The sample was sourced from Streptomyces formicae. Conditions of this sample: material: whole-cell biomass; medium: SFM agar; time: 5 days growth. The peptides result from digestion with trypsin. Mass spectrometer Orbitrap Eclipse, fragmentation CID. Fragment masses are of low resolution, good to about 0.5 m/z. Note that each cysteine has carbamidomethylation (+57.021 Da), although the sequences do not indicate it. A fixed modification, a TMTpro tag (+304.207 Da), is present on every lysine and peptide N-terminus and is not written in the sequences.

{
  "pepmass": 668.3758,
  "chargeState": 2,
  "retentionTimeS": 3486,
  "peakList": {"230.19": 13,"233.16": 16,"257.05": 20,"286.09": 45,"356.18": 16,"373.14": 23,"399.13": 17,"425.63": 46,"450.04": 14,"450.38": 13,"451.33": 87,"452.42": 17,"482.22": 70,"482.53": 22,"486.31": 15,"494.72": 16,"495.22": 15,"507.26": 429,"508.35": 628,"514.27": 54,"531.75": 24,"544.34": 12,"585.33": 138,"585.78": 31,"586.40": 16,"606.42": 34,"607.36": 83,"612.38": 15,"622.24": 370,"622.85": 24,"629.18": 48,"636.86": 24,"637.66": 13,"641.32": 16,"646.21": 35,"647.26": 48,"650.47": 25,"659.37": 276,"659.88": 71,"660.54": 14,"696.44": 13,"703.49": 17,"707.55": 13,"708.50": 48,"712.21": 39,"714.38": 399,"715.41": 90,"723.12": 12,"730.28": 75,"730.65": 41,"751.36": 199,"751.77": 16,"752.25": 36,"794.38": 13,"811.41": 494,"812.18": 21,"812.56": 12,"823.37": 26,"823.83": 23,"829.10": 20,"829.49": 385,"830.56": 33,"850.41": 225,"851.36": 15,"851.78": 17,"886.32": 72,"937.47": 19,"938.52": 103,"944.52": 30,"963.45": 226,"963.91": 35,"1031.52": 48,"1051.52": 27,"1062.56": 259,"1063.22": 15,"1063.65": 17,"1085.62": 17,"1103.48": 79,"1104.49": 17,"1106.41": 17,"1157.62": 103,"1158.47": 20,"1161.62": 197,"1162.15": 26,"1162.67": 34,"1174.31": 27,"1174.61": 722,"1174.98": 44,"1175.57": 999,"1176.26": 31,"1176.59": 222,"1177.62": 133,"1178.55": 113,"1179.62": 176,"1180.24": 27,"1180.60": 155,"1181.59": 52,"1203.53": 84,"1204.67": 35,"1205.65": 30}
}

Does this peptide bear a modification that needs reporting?
No, none.

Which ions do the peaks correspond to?
507.26 -> b2, 714.38 -> y6, 829.49 -> y7, 622.24 -> b3, 659.37 -> precursor-H2O 2+, 1062.56 -> b7, 963.45 -> b6, 850.41 -> b5, 751.36 -> b4, 1161.62 -> b8, 585.33 -> y5, 715.41 -> y6 13C, 830.56 -> y7 13C, 944.52 -> y8, 373.14 -> y3, 257.05 -> y2-NH3, 851.36 -> b5 13C

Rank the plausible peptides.
SDDEVLVVR
Estimated probability: 0.99

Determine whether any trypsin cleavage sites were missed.
No.

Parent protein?
Putative ABC transporter ATP-binding protein (KY5_0647, A0A291Q2E5), residues 250 to 258.

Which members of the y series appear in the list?
y3, y5, y6, y7 and y8.